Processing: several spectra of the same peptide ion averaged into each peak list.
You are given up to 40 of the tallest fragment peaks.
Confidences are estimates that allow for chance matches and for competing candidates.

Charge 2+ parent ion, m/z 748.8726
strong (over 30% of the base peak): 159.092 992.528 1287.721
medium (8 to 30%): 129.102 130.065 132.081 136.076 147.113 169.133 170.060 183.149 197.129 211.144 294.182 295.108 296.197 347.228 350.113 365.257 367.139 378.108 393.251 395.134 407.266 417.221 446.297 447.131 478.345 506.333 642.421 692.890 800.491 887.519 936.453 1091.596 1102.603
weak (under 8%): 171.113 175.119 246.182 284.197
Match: WY[Nitro]SQSGTPVVTVK
Estimated probability: 99%
Monoisotopic mass: 1495.7307 Da | Residues whose order the peaks leave open: W1-Y2, S3-Q4, G6-T7, P8-V9
Peak assignments:
129.102 y1-H2O
136.076 Imm-Y
147.113 y1
159.092 Imm-W
246.182 y2
296.197 int. PVV
347.228 y3
367.139 a2
395.134 b2
446.297 y4
642.421 y6
800.491 y8
887.519 y9
1102.603 y11

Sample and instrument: Source species: Escherichia coli. Spectra were acquired by HCD fragmentation.